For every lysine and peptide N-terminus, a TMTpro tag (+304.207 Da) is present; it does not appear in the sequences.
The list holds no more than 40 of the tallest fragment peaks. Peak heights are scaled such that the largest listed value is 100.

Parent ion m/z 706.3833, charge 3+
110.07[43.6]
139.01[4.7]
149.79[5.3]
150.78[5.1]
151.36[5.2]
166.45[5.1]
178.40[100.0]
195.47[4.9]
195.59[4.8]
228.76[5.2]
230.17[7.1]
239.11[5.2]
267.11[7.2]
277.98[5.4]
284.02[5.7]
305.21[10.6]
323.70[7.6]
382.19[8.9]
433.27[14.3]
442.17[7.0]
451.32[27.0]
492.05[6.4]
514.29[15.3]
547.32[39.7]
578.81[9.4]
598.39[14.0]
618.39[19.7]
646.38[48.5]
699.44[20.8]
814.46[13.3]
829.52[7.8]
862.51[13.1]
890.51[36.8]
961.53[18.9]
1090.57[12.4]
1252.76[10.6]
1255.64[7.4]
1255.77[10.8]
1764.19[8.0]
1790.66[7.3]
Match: QNVPFHEFDTFK
Confidence: confident, 99%
Formula: C87[13C]14H147N19[15N]4O26
Explained intensity: 62%
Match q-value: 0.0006
From protein: Polyol phosphate phosphatase PYP1 (PYP1, P53981)
Position in protein: 208-219
Precursor neutral mass: 2116.128 Da
Residues whose order the peaks leave open: P4-F5
Ion assignments: 110.07 imm. H, 239.11 internal HE-28, 267.11 internal HE, 305.21 tag ion, 382.19 internal PFH, 433.27 b1, 451.32 y1, 514.29 b6^2+, 547.32 b2, 578.81 b7^2+, 598.39 y2, 618.39 a3, 646.38 b3, 699.44 y3, 814.46 y4, 862.51 a5, 890.51 b5, 961.53 y5, 1090.57 y6

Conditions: Sample: Saccharomyces cerevisiae. Sample details: strain: W303; material: cells; genotype: wild type; medium: YEPD (yeast extract, peptone, glucose); method: TMT isobaric labelling. Proteins were cut into peptides with trypsin. The experiment used HCD for fragmentation.